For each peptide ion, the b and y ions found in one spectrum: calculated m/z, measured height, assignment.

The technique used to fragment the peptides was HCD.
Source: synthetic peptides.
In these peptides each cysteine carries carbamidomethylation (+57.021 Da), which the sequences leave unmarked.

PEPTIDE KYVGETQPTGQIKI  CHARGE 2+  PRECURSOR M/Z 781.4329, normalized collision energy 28
260.197 (100) [y2];
756.461 (96) [y7];
806.404 (69) [b7];
1171.632 (64) [y11];
1270.700 (51) [y12];
1302.669 (48) [b12];
1189.585 (46) [b11];
391.234 (43) [b3];
292.166 (36) [b2];
985.568 (34) [y9];
577.298 (27) [b5];
373.281 (19) [y3];
595.296 (18) [b11^2];
1433.763 (16) [y13];
678.346 (15) [b6];
558.361 (15) [y5];
1061.526 (12) [b10];
1004.505 (11) [b9];
651.838 (10) [b12^2];
1114.610 (10) [y10];
884.520 (9) [y8];
717.385 (8) [y13^2];
715.886 (7) [b13^2];
448.255 (6) [b4];
502.756 (6) [b9^2];
531.267 (5) [b10^2];
635.854 (4) [y12^2];
501.340 (4) [y4];
659.409 (4) [y6];
903.457 (3) [b8];
132.102 (1) [y1]

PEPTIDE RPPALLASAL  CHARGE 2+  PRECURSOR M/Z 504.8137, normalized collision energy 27
877.525 (100) [b9];
806.488 (92) [b8];
719.456 (76) [b7];
648.419 (57) [b6];
203.139 (54) [y2];
132.102 (50) [y1];
403.748 (45) [b8^2];
535.335 (35) [b5];
360.232 (35) [b7^2];
324.713 (27) [b6^2];
439.266 (20) [b9^2];
290.171 (19) [y3];
361.208 (7) [y4];
422.251 (5) [b4];
474.292 (3) [y5];
268.171 (1) [b5^2]

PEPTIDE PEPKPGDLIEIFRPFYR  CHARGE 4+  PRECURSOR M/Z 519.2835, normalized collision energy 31
811.938 (100) [y13^2];
564.303 (21) [y8^2];
620.846 (18) [y9^2];
227.103 (14) [b2];
677.388 (13) [y10^2];
499.782 (13) [y7^2];
763.412 (11) [y12^2];
616.677 (11) [y15^3];
541.628 (9) [y13^3];
175.119 (7) [y1];
584.326 (6) [y14^3];
582.303 (6) [y4];
443.240 (4) [y6^2];
734.901 (4) [y11^2];
417.721 (3) [b8^2];
361.179 (2) [b7^2]

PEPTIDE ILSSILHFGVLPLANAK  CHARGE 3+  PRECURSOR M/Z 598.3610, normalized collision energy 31
783.954 (100) [y15^2];
613.367 (39) [y6];
840.496 (26) [y16^2];
227.175 (23) [b2];
882.541 (21) [y9];
1029.609 (20) [y10];
583.838 (19) [y11^2];
307.187 (12) [y6^2];
740.438 (12) [y14^2];
147.113 (9) [y1];
726.451 (9) [y7];
403.230 (8) [y4];
640.380 (8) [y12^2];
1166.668 (7) [y11];
332.193 (6) [y3];
401.239 (3) [b4];
516.314 (3) [y5];
218.150 (2) [y2];
314.207 (2) [b3]

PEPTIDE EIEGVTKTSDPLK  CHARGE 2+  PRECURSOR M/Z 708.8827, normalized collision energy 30
357.250 (100) [y3];
1060.516 (51) [b10];
889.499 (45) [y8];
1174.631 (34) [y11];
587.819 (33) [y11^2];
147.113 (30) [y1];
1045.589 (26) [y10];
523.298 (20) [y10^2];
243.134 (17) [b2];
660.356 (17) [y6];
788.451 (13) [y7];
644.361 (11) [y12^2];
988.567 (8) [y9];
528.266 (7) [b5];
429.198 (7) [b4];
1270.652 (6) [b12];
260.197 (5) [y2];
858.457 (2) [b8];
559.309 (2) [y5];
372.177 (2) [b3]

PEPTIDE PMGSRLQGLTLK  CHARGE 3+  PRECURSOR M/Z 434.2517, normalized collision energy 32
602.348 (100) [y11^2];
536.827 (69) [y10^2];
147.113 (60) [y1];
260.197 (28) [y2];
361.245 (12) [y3];
414.213 (11) [b8^2];
940.503 (10) [b9];
229.101 (9) [b2];
827.419 (8) [b8];
1041.551 (7) [b10];
470.755 (5) [b9^2];
531.350 (3) [y5];
385.703 (3) [b7^2];
772.493 (3) [y7];
521.279 (2) [b10^2]

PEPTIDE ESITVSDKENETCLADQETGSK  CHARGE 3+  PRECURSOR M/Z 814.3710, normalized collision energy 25
835.379 (100) [y8];
956.415 (69) [y17^2];
764.342 (51) [y7];
1056.474 (50) [y19^2];
948.463 (46) [y9];
1108.494 (34) [y10];
217.082 (30) [b2];
1005.950 (25) [y18^2];
1113.016 (23) [y20^2];
649.315 (20) [y6];
912.899 (18) [y16^2];
392.214 (17) [y4];
1209.542 (15) [y11];
291.166 (13) [y3];
431.214 (12) [b4];
1232.564 (10) [b11];
521.257 (9) [y5];
855.386 (8) [y15^2];
554.751 (8) [y10^2];
605.274 (7) [y11^2];
747.325 (7) [b13^2];
147.113 (6) [y1];
616.786 (6) [b11^2];
330.166 (6) [b3];
1333.612 (6) [b12];
1103.521 (6) [b10];
474.735 (5) [y9^2];
667.310 (5) [b12^2];
989.479 (5) [b9];
530.282 (5) [b5];
418.193 (3) [y8^2]